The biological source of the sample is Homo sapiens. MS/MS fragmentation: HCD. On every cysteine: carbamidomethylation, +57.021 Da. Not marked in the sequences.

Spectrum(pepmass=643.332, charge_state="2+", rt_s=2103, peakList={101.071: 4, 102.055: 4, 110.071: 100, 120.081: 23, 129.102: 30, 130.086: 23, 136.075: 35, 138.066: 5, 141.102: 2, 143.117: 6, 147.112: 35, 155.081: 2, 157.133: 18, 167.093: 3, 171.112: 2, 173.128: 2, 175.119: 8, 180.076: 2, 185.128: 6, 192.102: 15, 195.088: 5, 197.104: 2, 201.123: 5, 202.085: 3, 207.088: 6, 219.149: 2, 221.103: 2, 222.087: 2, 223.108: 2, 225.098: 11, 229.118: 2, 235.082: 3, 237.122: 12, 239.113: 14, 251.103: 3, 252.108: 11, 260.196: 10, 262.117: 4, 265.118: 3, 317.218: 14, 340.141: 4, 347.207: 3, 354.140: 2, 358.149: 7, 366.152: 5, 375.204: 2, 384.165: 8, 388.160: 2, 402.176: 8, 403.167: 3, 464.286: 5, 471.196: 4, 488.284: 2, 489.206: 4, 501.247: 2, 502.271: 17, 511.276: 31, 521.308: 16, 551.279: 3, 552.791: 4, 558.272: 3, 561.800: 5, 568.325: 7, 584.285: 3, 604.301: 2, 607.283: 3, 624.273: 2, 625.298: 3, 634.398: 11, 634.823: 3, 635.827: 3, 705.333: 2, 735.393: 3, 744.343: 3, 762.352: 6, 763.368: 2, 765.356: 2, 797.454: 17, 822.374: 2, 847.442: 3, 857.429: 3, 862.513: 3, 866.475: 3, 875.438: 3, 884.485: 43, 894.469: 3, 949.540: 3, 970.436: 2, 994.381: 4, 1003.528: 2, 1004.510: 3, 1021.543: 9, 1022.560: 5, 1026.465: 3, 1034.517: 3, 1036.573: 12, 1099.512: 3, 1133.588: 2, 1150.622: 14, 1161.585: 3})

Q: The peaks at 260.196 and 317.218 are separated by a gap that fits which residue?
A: Observed difference: 57.022. Matching residue: glycine (G). Residue mass: 57.021.

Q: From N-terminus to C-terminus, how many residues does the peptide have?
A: 11 residues.

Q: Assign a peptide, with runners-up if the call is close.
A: YTHSYLGFGLK
Estimated probability: 0.99

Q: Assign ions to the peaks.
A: 147.112 = y1, 260.196 = y2, 317.218 = y3, 464.286 = y4, 521.308 = y5, 797.454 = y7, 884.485 = y8, 1021.543 = y9, 511.276 = y9²⁺, 561.800 = y10²⁺, 265.118 = b2, 402.176 = b3, 489.206 = b4, 765.356 = b6, 822.374 = b7, 1026.465 = b9, 129.102 = y1-H2O, 130.086 = y1-NH3, 866.475 = y8-H2O, 1003.528 = y9-H2O, 1004.510 = y9-NH3, 502.271 = y9-H2O²⁺, 552.791 = y10-H2O²⁺, 384.165 = b3-H2O, 471.196 = b4-H2O, 237.122 = a2, 634.823 = precursor-NH3²⁺, 143.117 = internal LG-CO, 171.112 = internal LG, 197.104 = internal HS-CO, 207.088 = internal HS-H2O, 221.103 = internal TH-H2O, 223.108 = internal SY-CO, 225.098 = internal HS, 239.113 = internal TH, 251.103 = internal SY, 262.117 = internal GFG, 375.204 = internal LGFG, 388.160 = internal HSY, 501.247 = internal HSYL, 110.071 = imm H, 120.081 = imm F, 136.075 = imm Y

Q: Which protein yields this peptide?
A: Nucleoside diphosphate phosphatase ENTPD5 (ENTPD5, O75356), residues 238 to 248.

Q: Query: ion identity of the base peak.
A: The ion imm H gives the peak at m/z 110.071; it corresponds to the immonium ion of histidine.

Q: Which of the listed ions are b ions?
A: b2, b3, b4, b6, b7 and b9.

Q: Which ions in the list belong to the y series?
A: y1, y2, y3, y4, y5, y7, y8, y9 and y10.